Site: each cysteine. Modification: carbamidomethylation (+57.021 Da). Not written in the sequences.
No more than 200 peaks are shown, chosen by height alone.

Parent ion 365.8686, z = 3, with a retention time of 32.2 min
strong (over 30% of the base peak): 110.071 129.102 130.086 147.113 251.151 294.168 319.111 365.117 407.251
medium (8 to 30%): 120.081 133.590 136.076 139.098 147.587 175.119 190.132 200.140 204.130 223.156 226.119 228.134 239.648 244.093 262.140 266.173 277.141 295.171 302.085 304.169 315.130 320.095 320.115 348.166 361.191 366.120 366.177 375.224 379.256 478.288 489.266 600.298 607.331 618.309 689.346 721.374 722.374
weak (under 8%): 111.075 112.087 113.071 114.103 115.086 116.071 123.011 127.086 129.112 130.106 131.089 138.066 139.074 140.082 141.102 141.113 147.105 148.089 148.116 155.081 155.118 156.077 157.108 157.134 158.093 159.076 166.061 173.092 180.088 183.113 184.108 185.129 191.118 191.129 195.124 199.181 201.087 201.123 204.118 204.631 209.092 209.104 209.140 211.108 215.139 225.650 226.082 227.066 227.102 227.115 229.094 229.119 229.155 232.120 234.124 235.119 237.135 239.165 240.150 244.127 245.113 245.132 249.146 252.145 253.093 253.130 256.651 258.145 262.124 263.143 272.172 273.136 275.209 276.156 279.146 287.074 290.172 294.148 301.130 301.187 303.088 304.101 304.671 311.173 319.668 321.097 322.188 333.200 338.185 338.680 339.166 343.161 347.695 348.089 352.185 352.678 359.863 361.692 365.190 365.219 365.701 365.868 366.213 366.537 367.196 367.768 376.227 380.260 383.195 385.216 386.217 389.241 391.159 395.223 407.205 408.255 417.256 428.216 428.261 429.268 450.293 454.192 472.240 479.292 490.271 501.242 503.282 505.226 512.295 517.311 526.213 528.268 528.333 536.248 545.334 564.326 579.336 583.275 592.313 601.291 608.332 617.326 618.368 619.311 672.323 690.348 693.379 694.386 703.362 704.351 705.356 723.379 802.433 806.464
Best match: RHLAENLDK (near certain)
Theoretical neutral mass: 1094.5833 Da | Precursor mass error: +0.7 ppm | Precursor neutral mass: 1094.584 Da | Order taken from the database: R1-H2
Ion assignments: 110.071 [immonium H] | 111.075 [immonium H isotope] | 112.087 [immonium R-NH3] | 129.102 [y1-H2O+] | 129.112 [a1+] | 130.086 [y1-NH3+] | 130.106 [y1-H2O+ isotope] | 131.089 [y1-NH3+ isotope] | 139.074 [b2-NH3++] | 147.113 [y1+] | 147.587 [b2++] | 148.089 [b2++ isotope] | 148.116 [y1+ isotope] | 157.134 [internal LA-CO] | 173.092 [internal AE-CO] | 185.129 [internal LA] | 195.124 [b3-H2O++] | 200.140 [internal NL-CO] | 201.087 [internal AE] | 201.123 [internal LD-CO] | 204.130 [b3++] | 204.631 [b3++ isotope] | 223.156 [internal HL-CO] | 226.082 [internal EN-H2O] | 228.134 [internal NL] | 229.119 [internal LD] | 239.648 [b4++] | 240.150 [b4++ isotope] | 244.093 [internal EN] | 244.127 [y2-H2O+] | 245.113 [y2-NH3+] | 251.151 [internal HL] | 262.140 [y2+] | 263.143 [y2+ isotope] | 266.173 [a2+] | 276.156 [b2-H2O+] | 277.141 [b2-NH3+] | 294.168 [b2+] | 295.171 [b2+ isotope] | 304.169 [b5++] | 304.671 [b5++ isotope] | 315.130 [internal AEN] | 322.188 [internal HLA] | 343.161 [internal NLD] | 352.185 [b6-H2O++] | 352.678 [b6-NH3++] | 359.863 [precursor-H2O+++] | 361.191 [b6++] | 361.692 [b6++ isotope] | 365.868 [precursor+++] | 375.224 [y3+] | 376.227 [y3+ isotope] | 379.256 [a3+] | 380.260 [a3+ isotope] | 389.241 [b3-H2O+] | 407.251 [b3+] | 408.255 [b3+ isotope] | 428.216 [internal LAEN] | 450.293 [a4+] | 472.240 [y4-NH3+] | 478.288 [b4+] | 479.292 [b4+ isotope] | 489.266 [y4+] | 490.271 [y4+ isotope] | 579.336 [a5+] | 600.298 [y5-H2O+] | 607.331 [b5+] | 608.332 [b5+ isotope] | 618.309 [y5+] | 619.311 [y5+ isotope] | 672.323 [y6-NH3+] | 689.346 [y6+] | 690.348 [y6+ isotope] | 693.379 [a6+] | 694.386 [a6+ isotope] | 703.362 [b6-H2O+] | 704.351 [b6-NH3+] | 705.356 [b6-NH3+ isotope] | 721.374 [b6+] | 722.374 [b6+ isotope] | 723.379 [b6+ 2nd isotope] | 802.433 [y7+]

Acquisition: For digestion, trypsin was used. The measurements used Orbitrap Exploris 480 as the mass spectrometer and HCD for fragmentation.